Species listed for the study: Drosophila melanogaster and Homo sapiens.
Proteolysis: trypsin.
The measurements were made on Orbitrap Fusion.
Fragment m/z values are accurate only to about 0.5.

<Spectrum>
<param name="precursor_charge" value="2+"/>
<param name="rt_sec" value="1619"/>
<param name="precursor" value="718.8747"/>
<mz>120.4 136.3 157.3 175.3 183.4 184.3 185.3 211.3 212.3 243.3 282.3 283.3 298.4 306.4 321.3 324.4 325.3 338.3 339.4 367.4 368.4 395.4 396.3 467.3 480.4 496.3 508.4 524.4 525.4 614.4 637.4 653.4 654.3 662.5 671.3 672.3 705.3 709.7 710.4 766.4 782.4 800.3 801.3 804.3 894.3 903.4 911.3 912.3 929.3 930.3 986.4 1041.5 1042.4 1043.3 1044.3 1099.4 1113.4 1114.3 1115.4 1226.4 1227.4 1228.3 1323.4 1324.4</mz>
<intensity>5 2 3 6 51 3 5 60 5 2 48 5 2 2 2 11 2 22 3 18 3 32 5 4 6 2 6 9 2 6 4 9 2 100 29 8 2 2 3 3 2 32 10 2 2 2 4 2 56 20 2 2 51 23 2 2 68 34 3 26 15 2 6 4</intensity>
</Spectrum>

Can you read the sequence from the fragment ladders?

Precursor m/z 718.8747 at 2+ works out to 1435.735 Da neutral mass.

y ions in order from the C-terminus, measured from water plus a proton (19.018):
y1 175.3: +156.3 = R
y2 338.3: +163.0 = Y
y3 467.3: +129.0 = E
y4 614.4: +147.1 = F
y5 671.3: +56.9 = G
y6 800.3: +129.0 = E
y7 929.3: +129.0 = E
y8 1042.4: +113.1 = L/I
y9 1113.4: +71.0 = A
y10 1226.4: +113.0 = L/I
y11 1323.4: +97.0 = P
Step from the final y ion to the whole peptide (MH+): 113.3 = L/I

Starting from a proton (1.007), the b series reads from the N-terminus:
b2 211.3: +210.3 = a gap that could be L/I + P
b3 324.4: +113.1 = L/I
b4 395.4: +71.0 = A
b5 508.4: +113.0 = L/I
b6 637.4: +129.0 = E
b7 766.4: +129.0 = E

Peptide match IPLALEEGFEYR; calc. mass 1435.735 Da. The masses do not tell L from I, so that choice is not read from the ladders.

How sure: almost certain, 99%
Assigned peaks: {"662.5": "y11^2", "1113.4": "y9", "211.3": "b2", "929.3": "y7", "1042.4": "y8", "183.4": "a2", "1114.3": "y9 13C", "395.4": "b4", "800.3": "y6", "671.3": "y5", "1226.4": "y10", "1043.3": "y8 13C", "338.3": "y2", "930.3": "y7 13C", "367.4": "a4", "1227.4": "y10 13C", "324.4": "b3", "801.3": "y6 13C", "653.4": "y11-H2O^2 or y5-H2O", "672.3": "y5 13C", "175.3": "y1", "480.4": "a5", "1323.4": "y11", "508.4": "b5", "614.4": "y4", "396.3": "b4 13C", "467.3": "y3", "637.4": "b6", "911.3": "y7-H2O", "1324.4": "y11 13C", "766.4": "b7", "782.4": "y6-H2O", "912.3": "y7-H2O 13C"}